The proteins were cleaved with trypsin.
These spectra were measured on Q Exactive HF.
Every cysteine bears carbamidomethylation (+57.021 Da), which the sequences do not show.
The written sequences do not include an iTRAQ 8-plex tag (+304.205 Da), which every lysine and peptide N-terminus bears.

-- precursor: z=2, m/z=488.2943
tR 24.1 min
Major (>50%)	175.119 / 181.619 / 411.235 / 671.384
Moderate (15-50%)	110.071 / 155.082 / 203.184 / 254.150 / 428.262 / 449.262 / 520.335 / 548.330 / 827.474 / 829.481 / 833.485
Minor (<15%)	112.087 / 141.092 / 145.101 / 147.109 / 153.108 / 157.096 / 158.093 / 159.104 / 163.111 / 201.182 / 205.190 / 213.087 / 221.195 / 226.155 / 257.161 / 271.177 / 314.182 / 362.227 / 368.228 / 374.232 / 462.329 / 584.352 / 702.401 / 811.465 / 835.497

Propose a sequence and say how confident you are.
* SGVPGVR	0.99

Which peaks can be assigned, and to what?
112.09 Imm-R-NH3, 158.09 y1-NH3, 175.12 y1, 254.15 int GVP, 257.16 y2-NH3, 314.18 y3-NH3, 411.24 y4-NH3, 428.26 y4, 449.26 b2, 520.34 a3, 548.33 b3, 584.35 y6, 702.40 b5

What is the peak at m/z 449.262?
The signal at m/z 449.262 corresponds to b2, namely the first 2 residues (SG), charge 1+.